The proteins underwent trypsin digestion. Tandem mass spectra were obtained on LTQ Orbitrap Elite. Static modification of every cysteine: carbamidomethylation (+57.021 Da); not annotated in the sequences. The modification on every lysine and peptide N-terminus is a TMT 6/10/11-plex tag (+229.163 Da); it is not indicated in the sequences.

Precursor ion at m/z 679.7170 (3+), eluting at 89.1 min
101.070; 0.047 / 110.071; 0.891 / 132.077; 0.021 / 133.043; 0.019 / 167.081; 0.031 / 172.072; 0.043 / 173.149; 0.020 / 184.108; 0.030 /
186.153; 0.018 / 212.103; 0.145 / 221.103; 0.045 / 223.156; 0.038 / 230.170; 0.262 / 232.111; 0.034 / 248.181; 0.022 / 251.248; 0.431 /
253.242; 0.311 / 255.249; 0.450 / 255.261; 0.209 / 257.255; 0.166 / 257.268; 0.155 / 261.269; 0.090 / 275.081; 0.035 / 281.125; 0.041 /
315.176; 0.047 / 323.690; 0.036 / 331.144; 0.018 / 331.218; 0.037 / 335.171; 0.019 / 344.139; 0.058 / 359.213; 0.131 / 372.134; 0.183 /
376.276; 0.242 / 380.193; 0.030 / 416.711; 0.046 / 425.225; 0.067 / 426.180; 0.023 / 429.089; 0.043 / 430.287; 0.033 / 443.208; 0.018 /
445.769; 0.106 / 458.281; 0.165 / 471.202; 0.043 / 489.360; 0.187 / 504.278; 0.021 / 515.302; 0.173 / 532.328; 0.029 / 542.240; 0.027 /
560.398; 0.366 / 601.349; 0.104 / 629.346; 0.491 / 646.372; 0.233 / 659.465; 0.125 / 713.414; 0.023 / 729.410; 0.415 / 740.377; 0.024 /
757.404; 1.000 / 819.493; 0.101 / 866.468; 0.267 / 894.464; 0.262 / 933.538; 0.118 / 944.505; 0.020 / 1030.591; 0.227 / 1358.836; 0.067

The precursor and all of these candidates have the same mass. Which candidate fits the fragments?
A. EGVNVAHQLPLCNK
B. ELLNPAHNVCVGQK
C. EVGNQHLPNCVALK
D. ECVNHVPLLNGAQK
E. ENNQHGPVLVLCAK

Choice C, EVGNQHLPNCVALK.

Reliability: 99%
Annotated peaks: 757.404 b5+ | 110.071 H immonium | 629.346 b4+ | 729.410 a5+ | 560.398 y3+ | 866.468 a6+ | 894.464 b6+ | 230.170 intact tag | 376.276 y1+ | 1030.591 y7+ | 489.360 y2+ | 372.134 int(PNC) | 515.302 b3+ | 458.281 b2+ | 212.103 int(PN) | 359.213 b1+ | 659.465 y4+ | 933.538 y6+ | 601.349 a4+ | 819.493 y5+ | 101.070 Q immonium | 471.202 int(PNCV) | 172.072 int(GN) | 331.218 a1+ | 275.081 int(NC) | 430.287 a2+ | 184.108 int(PN-CO) | 542.240 int(PNCVA) | 740.377 b5-NH3+ | 504.278 b7++ | 133.043 C(cam) immonium | 331.144 int(CVA)